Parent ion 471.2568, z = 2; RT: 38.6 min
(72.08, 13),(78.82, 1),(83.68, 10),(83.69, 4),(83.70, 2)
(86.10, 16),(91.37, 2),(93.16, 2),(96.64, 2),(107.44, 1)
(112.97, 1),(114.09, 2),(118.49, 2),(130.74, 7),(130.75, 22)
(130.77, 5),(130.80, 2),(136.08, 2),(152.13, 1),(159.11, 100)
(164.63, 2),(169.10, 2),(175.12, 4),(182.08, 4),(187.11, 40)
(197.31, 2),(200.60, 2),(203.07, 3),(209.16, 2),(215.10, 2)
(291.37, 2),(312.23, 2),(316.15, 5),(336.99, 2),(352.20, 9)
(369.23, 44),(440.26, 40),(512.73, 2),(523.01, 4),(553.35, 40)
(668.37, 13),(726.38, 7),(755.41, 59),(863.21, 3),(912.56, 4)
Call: SVSDLAPPR
Confidence: 99%
Elemental formula: C40H68N12O14; Calculated monoisotopic mass: 940.4978 Da; Error: +1.3 ppm; Cleavages seen: 6 of 8; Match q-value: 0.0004; Protein: Anaphase-promoting complex subunit 16 (ANAPC16, Q96DE5); Protein positions: 24-32; Organism: Homo sapiens; Observed mass: 940.499 Da; Order not shown by the fragments: S1-V2
Fragment annotation: {"72.08": "immonium V", "86.10": "immonium L/I", "159.11": "a2", "169.10": "b2-H2O", "175.12": "y1", "187.11": "b2", "203.07": "internal SD", "316.15": "internal SDL", "352.20": "y3-NH3", "369.23": "y3", "440.26": "y4", "553.35": "y5", "668.37": "y6", "755.41": "y7"}

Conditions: Sample origin: Homo sapiens. Conditions of this sample: material: lung tumor tissue; clinical group: non-small cell lung carcinoma; extract: MHC class I immunoprecipitation (W6/32), eluted peptides. The analysis was done without digesting the sample with a protease. Acquisition instrument: orbitrap.